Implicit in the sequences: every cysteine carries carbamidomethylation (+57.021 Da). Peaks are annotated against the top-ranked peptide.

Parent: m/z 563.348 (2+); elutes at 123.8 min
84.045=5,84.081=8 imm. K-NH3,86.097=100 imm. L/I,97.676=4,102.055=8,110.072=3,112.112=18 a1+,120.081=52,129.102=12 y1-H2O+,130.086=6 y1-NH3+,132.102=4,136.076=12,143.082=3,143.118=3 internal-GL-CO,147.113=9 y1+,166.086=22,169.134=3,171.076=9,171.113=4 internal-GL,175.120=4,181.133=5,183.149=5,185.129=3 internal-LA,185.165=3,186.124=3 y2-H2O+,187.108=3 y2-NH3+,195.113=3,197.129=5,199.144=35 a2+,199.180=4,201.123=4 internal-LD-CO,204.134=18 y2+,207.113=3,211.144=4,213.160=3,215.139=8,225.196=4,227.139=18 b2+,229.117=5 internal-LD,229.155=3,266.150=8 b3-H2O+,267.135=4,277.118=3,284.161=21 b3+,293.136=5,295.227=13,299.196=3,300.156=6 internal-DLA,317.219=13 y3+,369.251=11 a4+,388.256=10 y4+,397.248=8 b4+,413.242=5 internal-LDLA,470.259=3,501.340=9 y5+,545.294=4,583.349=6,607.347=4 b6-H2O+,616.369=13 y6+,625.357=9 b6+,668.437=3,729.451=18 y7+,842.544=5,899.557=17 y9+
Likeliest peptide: [Delta:H(2)C(2)]-LSGLLDLALGK [fairly confident, 85%]
PTMs: an acetaldehyde adduct on the N-terminus; Theoretical neutral mass: 1124.6805 Da; Share of listed intensity explained: 64%; Backbone bonds with an ion: 9 of 10; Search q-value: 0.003; Protein's organism: Homo sapiens

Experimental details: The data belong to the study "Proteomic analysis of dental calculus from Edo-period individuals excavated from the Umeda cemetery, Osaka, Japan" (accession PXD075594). The biological source of the sample is Homo sapiens. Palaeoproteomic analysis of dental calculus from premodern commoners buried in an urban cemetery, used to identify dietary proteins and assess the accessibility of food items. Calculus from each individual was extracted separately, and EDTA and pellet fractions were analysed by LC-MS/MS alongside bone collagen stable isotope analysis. Conditions of this sample: material: dental calculus (archaeological). Proteins were digested with trypsin. Instrument: Q Exactive Plus (fragmentation by HCD).